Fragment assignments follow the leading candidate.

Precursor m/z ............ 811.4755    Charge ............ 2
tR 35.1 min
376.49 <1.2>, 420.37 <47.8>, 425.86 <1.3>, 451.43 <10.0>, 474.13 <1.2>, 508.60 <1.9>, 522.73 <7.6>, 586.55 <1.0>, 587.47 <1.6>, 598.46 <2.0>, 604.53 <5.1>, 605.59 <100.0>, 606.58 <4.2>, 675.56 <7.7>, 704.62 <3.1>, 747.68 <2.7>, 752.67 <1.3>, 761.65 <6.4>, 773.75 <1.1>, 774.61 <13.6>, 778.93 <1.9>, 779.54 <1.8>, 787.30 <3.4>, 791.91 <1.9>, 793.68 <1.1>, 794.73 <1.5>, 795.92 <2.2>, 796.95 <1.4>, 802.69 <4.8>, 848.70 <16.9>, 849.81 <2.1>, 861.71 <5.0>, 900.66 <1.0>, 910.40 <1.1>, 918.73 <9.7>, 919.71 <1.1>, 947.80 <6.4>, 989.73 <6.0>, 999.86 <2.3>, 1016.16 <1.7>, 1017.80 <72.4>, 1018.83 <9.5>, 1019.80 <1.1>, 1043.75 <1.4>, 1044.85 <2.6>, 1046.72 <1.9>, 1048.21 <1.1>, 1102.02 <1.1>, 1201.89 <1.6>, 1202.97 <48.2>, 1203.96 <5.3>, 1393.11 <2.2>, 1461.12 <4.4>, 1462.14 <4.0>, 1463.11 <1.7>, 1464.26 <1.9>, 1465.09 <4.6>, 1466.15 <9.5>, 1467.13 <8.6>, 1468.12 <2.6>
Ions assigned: 451.43 y1 +K[TMTpro], 605.59 y3 +PG, 704.62 y4 +V, 761.65 y5 +G, 848.70 y6 +S, 947.80 y7 +V, 1018.83 y8 +A, 1202.97 y10 +PS, 420.37 b1 +[TMTpro]-D, 604.53 b3 +PS, 675.56 b4 +A, 774.61 b5 +V, 861.71 b6 +S, 918.73 b7 +G, 1017.80 b8 +V, 999.86 b8-H2O, 989.73 a8, 802.69 precursor-H2O(2+), 606.58 y3 isotope, 849.81 y6 isotope, 919.71 b7 isotope, 1019.80 y8 isotope, 1203.96 y10 isotope
Candidate peptides:
- [TMTpro]-DPSAVSGVPGK[TMTpro] | 99%
Modified residues: a TMTpro tag on the N-terminus and a TMTpro tag on K11; Elemental formula: C59[13C]14H122N14[15N]4O22; Precursor mass error: +2.0 ppm; Share of listed intensity explained: 81%; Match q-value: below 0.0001; Protein match: Rap guanine nucleotide exchange factor 1 (RAPGEF1, Q13905); Organism: Homo sapiens; Observed mass: 1620.936 Da; Residues whose order the peaks leave open: P2-S3, P9-G10

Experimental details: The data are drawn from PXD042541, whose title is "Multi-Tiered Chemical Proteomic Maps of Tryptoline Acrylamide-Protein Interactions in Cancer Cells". Derived from Homo sapiens. Human cancer cells treated with alkynylated stereoprobes; labelled proteins enriched and analysed by multiplexed chemoproteomic LC-MS/MS on Orbitrap Fusion/Eclipse. The digestion used trypsin. Peptides were fragmented with CID. Fragment m/z values are accurate only to about 0.5.